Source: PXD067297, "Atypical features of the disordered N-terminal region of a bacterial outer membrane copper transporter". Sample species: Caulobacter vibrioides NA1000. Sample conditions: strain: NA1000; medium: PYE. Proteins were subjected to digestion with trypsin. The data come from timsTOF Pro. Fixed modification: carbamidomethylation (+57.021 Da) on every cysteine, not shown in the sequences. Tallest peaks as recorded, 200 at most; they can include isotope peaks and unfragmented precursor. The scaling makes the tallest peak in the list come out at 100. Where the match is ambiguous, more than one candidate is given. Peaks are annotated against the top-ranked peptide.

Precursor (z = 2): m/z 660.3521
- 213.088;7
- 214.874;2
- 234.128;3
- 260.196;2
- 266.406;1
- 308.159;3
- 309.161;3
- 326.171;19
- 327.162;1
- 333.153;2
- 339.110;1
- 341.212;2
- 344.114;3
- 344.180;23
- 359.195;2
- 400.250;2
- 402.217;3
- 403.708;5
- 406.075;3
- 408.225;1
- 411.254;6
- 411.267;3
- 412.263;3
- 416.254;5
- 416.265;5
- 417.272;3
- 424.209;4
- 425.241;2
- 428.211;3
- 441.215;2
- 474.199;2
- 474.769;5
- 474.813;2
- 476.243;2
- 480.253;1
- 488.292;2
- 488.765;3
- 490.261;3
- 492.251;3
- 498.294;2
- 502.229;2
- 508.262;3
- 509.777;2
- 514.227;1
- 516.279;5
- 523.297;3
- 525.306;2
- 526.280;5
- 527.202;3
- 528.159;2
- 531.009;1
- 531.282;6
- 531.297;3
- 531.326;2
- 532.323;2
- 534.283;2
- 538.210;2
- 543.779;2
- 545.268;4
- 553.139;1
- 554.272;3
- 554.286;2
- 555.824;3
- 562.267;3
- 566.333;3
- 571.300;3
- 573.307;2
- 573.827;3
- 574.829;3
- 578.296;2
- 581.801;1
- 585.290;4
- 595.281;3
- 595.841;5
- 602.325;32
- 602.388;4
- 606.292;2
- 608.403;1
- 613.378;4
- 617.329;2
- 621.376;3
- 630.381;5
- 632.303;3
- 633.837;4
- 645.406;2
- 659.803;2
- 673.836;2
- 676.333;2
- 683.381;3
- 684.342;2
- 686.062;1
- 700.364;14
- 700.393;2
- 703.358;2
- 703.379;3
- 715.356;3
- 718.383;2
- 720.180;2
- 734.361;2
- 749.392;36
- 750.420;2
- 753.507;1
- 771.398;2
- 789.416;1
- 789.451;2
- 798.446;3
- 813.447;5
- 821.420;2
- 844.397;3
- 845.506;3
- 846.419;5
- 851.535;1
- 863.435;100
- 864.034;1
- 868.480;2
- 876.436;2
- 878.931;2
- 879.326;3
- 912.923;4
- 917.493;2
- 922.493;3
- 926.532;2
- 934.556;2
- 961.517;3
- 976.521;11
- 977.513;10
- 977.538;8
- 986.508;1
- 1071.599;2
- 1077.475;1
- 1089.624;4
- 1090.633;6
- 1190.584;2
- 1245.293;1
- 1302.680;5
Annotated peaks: 213.088 b2-H2O; 326.171 b3-H2O; 333.153 int NFA; 344.180 b3; 416.265 y3; 428.211 int ADQI; 480.253 y8-NH3++; 488.765 y8++; 531.282 y4; 554.286 b5-NH3; 571.300 b5; 585.290 y5-NH3; 602.325 y5; 700.364 b6-H2O; 718.383 b6; 749.392 y6; 771.398 b7-H2O; 789.416 b7; 846.419 y7-NH3; 863.435 y7; 976.521 y8; 1071.599 y9-H2O; 1089.624 y9
Match: ETLINFADQIR
Match confidence: secure, 99%
Elemental formula: C58H94N16O19; Calculated monoisotopic mass: 1318.6881 Da; Precursor error: +1.2 ppm; Backbone bonds with an ion: 7 of 10; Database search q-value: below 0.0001; Protein: DNA polymerase I (polA, A0A0H3CCK5); Protein positions: 247-257